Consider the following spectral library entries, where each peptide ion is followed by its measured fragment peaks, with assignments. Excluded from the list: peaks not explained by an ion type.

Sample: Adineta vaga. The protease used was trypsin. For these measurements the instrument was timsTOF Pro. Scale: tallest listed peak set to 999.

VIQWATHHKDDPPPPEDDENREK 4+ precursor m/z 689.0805
-----
509.254|84 (b13^3)
546.298|64 (y4)
566.248|69 (y9^2)
614.775|412 (y10^2)
633.285|100 (internal PPPPED)
636.040|65 (y21^4)
636.293|156 (y21^4+i)
639.960|80 (y16^3)
663.302|257 (y11^2)
663.804|407 (y11^2+i)
666.326|310 (b11^2)
711.829|999 (y12^2)
714.851|139 (b12^2)
715.358|160 (b12^2+i)
743.006|52 (y19^3)
790.370|98 (y6)
805.031|283 (y20^3)
847.726|61 (y21^3)
890.910|60 (y15^2)
905.399|235 (y7)
1034.436|66 (y8)
1131.490|567 (y9)
1228.541|184 (y10)
1229.548|242 (y10+i)
1325.592|79 (y11)
-----
Reliability: 99%

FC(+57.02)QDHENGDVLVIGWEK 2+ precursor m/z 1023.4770
-----
244.110|52 (internal GW)
258.142|51 (y2-18)
373.150|85 (internal GWE)
462.235|152 (y3)
519.256|999 (y4)
551.188|170 (b4)
632.340|902 (y5)
658.270|59 (b11^2)
660.254|59 (a5)
688.252|291 (b5)
707.800|87 (b12^2)
731.408|328 (y6)
748.377|119 (y13^2)
792.863|58 (b14^2)
817.293|164 (b6)
844.502|163 (y7)
869.932|53 (y15^2)
870.431|88 (y15^2+i)
870.925|127 (y15^2+2i)
931.352|49 (b7)
943.561|53 (y8)
1014.465|93 (p-18^2)
1014.966|351 (p-17^2)
1103.387|343 (b9)
1229.638|72 (y11)
1230.650|84 (y11+i)
1414.614|62 (b12)
1527.679|60 (b13)
-----
Reliability: 99%